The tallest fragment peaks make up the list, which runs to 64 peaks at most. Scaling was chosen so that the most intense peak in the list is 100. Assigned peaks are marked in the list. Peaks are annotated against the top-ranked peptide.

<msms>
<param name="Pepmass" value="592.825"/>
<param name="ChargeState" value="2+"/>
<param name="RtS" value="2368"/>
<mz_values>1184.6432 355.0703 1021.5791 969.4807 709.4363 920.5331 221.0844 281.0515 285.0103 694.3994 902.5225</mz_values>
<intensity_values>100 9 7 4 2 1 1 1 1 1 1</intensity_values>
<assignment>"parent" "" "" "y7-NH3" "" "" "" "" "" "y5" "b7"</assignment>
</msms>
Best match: VVYERVRTY, 90%
Share of listed intensity explained: 83%
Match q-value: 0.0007
Taxon: Homo sapiens
Observed mass: 1183.635 Da
Residues whose order the peaks leave open: V1-E4, R5-R7, T8-Y9

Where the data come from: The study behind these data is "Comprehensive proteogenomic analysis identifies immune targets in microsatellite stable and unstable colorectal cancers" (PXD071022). This one is from Homo sapiens. Sample conditions: material: primary tumor tissue (colon); clinical group: colorectal adenocarcinoma; extract: HLA class I peptides (W6/32 immunoprecipitation). No protease step here; the peptides were measured undigested. The spectra were recorded on Orbitrap Ascend.